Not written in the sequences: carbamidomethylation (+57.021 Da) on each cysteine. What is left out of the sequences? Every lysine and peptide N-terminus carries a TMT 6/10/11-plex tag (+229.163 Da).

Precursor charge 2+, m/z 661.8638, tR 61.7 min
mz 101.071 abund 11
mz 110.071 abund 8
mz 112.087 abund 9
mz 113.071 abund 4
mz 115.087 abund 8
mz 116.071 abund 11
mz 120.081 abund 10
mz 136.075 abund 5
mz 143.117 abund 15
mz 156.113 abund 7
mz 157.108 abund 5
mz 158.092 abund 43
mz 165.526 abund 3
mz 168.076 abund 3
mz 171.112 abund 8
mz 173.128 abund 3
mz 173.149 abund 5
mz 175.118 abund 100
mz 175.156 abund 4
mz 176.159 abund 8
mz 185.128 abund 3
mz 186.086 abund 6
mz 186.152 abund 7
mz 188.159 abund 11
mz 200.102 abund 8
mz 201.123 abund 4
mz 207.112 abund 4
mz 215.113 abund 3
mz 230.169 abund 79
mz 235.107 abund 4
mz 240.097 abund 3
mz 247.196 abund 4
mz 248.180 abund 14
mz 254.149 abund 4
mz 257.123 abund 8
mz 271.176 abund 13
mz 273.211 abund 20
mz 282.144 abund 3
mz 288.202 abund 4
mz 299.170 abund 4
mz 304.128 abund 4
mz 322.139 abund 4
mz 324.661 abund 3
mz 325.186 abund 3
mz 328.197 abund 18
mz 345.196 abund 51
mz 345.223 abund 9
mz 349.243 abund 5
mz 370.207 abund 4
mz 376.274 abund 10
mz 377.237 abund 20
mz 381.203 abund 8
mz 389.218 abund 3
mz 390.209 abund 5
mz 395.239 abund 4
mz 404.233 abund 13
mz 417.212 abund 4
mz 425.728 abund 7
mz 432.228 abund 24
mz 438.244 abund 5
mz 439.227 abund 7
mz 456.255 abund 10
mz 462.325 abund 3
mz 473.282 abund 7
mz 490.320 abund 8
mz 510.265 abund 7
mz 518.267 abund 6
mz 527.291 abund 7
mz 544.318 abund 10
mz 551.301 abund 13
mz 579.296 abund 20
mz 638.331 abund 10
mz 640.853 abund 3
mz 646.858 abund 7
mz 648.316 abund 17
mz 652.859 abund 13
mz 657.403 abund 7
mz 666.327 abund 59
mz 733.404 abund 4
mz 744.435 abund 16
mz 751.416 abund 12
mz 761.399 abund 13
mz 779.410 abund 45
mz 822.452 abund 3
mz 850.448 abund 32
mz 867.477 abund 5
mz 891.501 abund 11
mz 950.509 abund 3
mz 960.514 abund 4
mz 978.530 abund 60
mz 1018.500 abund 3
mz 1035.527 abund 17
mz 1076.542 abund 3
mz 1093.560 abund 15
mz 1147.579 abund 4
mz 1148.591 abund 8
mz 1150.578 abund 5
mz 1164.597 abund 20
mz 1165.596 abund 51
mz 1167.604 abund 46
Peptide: DSFSLAQGLR
Confidence: 0.99
Other candidates: none in contention
Modifications: only the fixed ones | Calculated monoisotopic mass: 1321.7193 Da | Intensity explained: 67% | Protein match: 2'-5'-oligoadenylate synthase 3 (Oas3, Q8VI93) | Residues: 242-251 | Measured neutral mass: 1321.713 Da
Fragment ions:
101.071	imm(Q)
112.087	imm(R-NH3)
120.081	imm(F)
143.117	int GL-CO
157.108	y1-H2O
158.092	y1-NH3
171.112	int GL
173.128	int SL-CO
175.118	y1
185.128	int LA
186.086	int QG
200.102	int AQ
201.123	int SL
207.112	int SF-CO
230.169	tag ion
235.107	int SF
257.123	int AQG
271.176	y2-NH3
288.202	y2
299.170	int QGL
304.128	int SFS-H2O
322.139	int SFS
328.197	y3-NH3
345.196	b1
345.223	y3
370.207	int LAQG
404.233	a2
432.228	b2
456.255	y4-NH3
473.282	y4
527.291	y5-NH3
544.318	y5
551.301	a3
579.296	b3
638.331	a4
648.316	b4-H2O
652.859	precursor-H2O^2
657.403	y6
666.327	b4
744.435	y7
751.416	a5
761.399	b5-H2O
779.410	b5
822.452	a6
850.448	b6
891.501	y8
978.530	y9
1018.500	b8-NH3
1035.527	b8

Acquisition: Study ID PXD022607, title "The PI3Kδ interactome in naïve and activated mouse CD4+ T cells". Material from Mus musculus was analysed. Sample details: material: CD4+ T cell blasts; extract: streptavidin affinity purification; mixed: p110δ-AviTag vs control pull-down, unstimulated vs TCR-stimulated. The protease here was trypsin. Fragmentation was carried out by HCD, with Q Exactive Plus as the instrument.